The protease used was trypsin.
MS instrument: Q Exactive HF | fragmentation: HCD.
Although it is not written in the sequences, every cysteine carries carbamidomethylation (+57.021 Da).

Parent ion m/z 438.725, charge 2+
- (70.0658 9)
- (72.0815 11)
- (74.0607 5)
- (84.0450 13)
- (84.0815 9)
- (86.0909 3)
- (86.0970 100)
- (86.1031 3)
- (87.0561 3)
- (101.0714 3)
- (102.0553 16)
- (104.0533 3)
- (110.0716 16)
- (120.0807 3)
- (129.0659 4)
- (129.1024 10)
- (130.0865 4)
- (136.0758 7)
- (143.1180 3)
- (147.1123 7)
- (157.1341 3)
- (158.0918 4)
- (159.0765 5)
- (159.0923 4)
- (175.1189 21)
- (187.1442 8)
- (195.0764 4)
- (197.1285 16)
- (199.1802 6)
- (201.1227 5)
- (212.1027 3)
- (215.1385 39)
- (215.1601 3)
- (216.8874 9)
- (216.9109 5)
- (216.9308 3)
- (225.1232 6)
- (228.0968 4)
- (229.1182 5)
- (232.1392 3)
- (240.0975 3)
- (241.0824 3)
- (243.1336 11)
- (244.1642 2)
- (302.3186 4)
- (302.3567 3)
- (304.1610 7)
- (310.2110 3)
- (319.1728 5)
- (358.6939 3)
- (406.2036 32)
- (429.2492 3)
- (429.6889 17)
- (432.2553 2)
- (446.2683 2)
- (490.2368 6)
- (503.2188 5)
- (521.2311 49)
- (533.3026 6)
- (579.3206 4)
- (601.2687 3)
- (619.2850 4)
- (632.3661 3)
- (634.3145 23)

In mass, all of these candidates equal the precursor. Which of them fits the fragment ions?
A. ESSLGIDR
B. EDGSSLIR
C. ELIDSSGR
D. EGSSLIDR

The answer is ELIDSSGR, option C.

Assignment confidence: confident
Labelled peaks:
ion	m/z
y1	175.1189
y2	232.1392
y3	319.1728
y4	406.2036
y5	521.2311
y6	634.3145
b2	243.1336
y1-NH3	158.0918
y5-H2O	503.2188
b2-H2O	225.1232
a1	102.0553
a2	215.1385
int. ID-CO	201.1227
int. ID	229.1182
immonium E-H2O	84.0450
immonium L/I	86.0970